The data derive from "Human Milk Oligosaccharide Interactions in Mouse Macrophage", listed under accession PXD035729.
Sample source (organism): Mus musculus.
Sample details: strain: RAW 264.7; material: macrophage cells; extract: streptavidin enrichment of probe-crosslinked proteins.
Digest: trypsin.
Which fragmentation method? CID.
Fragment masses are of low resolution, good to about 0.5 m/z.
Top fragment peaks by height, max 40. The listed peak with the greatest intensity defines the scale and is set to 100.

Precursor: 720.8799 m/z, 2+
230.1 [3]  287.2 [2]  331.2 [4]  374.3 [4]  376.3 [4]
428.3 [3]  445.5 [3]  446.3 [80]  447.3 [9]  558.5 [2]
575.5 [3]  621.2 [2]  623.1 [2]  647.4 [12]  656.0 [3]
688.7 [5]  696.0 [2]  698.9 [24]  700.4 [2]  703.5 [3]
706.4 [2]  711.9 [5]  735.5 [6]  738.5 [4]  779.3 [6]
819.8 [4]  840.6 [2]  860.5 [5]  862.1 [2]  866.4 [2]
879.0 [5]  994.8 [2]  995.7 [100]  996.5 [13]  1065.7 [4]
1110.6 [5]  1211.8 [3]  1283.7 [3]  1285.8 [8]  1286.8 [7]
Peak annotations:
b1	331.2
y1	376.3
b2-H2O	428.3
b2	446.3
y2	447.3
y3-NH3	558.5
y3	575.5
b4	706.4
precursor-H2O++	711.9
y4	735.5
b5	866.4
y6	995.7
y6 isotope	996.5
b7	1065.7
y7	1110.6
Ranked matches: {"[TMT6plex]-TDPYC[Carbamidomethyl]QAK[TMT6plex]": "99%"}
Mods: a TMT 6/10/11-plex tag on the N-terminus, carbamidomethylation on C5 and a TMT 6/10/11-plex tag on K8 | Error: -2.2 ppm | Explained intensity: 67% | Bond coverage: 6 of 7 | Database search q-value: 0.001 | Taxon: Mus musculus